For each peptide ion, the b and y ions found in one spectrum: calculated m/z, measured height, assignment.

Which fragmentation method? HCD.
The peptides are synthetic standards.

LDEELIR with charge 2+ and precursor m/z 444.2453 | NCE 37
175.12:80 <y1>
229.12:29 <b2>
288.20:21 <y2>
358.16:3 <b3>
401.29:45 <y3>
487.20:12 <b4>
530.33:44 <y4>
600.29:1 <b5>
659.37:88 <y5>
713.37:1 <b6>
774.40:100 <y6>

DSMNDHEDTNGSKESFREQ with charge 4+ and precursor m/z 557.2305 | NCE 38
147.08:100 <y1>
203.07:23 <b2>
432.22:11 <y3>
462.23:7 <y7++>
505.75:6 <y8++>
534.26:15 <y9++>
555.25:15 <y14+++>
579.29:15 <y4>
591.28:7 <y10++>
631.61:13 <y16+++>
641.80:12 <y11++>
666.32:60 <y5>
675.29:10 <y17+++>
699.32:10 <y12++>
763.84:7 <y13++>
795.36:75 <y6>
923.46:14 <y7>

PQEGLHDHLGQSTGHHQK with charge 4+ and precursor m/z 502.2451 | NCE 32
147.11:36 <y1>
226.12:78 <b2>
275.17:16 <y2>
303.66:10 <y5++>
331.67:16 <b6++>
355.16:24 <b3>
389.18:42 <b7++>
397.70:19 <y7++>
404.86:16 <b11+++>
410.54:25 <y11+++>
412.23:46 <y3>
448.88:20 <y12+++>
457.71:62 <b8++>
490.24:47 <y9++>
494.57:39 <y13+++>
514.25:19 <b9++>
525.27:22 <b5>
532.25:30 <b15+++>
542.76:29 <b10++>
546.78:39 <y10++>
549.29:29 <y4>
551.27:57 <y15+++>
577.94:16 <b16+++>
594.29:100 <y16+++>
606.31:73 <y5>
606.79:57 <b11++>
615.31:64 <y11++>
636.97:47 <y17+++>
662.33:20 <b6>
672.82:49 <y12++>
707.36:35 <y6>
741.35:27 <y13++>
777.35:28 <b7>
794.39:28 <y7>
826.41:23 <y15++>
914.41:17 <b8>
979.47:31 <y9>